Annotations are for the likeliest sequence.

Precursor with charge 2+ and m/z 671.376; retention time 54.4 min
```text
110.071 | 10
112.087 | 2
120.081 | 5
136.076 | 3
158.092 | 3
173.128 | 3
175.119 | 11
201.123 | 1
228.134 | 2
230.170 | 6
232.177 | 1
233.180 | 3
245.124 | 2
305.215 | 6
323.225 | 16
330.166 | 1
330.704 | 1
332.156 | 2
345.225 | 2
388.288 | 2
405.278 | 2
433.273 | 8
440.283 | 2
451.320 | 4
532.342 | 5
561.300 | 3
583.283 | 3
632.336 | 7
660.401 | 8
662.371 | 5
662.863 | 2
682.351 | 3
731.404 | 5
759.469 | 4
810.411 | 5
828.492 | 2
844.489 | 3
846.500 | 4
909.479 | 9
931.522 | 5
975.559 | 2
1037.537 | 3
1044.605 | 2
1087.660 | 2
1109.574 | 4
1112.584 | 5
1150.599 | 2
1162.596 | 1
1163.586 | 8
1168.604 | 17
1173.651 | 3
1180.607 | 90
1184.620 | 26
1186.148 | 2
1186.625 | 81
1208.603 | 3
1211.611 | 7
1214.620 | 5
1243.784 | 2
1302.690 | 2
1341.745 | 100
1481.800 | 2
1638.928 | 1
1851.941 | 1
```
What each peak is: 175.119 [y1+] | 583.283 [y5+] | 682.351 [y6+] | 810.411 [y7+] | 909.479 [y8+] | 433.273 [b1+] | 532.342 [b2+] | 660.401 [b3+] | 759.469 [b4+] | 846.500 [b5+] | 158.092 [y1-NH3+] | 245.124 [y2-NH3+] | 332.156 [y3-NH3+] | 828.492 [b5-H2O+] | 975.559 [b6-H2O+] | 1150.599 [b8-NH3+] | 405.278 [a1+] | 662.371 [precursor-H2O++] | 662.863 [precursor-NH3++] | 1341.745 [precursor+] | 112.087 [immonium R-NH3] | 120.081 [immonium F] | 305.215 [intact tag]
ID: [TMTpro]-QVQVSFSSR [99%]
Molecular formula: C52[13C]7H97N15[15N]2O18; Calculated monoisotopic mass: 1340.7373 Da; Matched intensity: 35%; Bond coverage: 6 of 8; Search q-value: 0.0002

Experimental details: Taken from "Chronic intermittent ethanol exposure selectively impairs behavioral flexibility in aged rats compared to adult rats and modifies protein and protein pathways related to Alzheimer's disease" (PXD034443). In terms of species, the sample is from Rattus norvegicus. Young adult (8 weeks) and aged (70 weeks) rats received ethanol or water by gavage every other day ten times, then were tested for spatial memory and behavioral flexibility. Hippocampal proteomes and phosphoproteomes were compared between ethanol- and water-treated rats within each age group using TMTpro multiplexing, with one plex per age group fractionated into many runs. Recorded for this sample: material: hippocampus; time: young adult (8 weeks old at start); tmt mix: ethanol gavage and water gavage rats; fraction: 7. Cleaved with trypsin. Measurements were performed with Q Exactive HF as the instrument.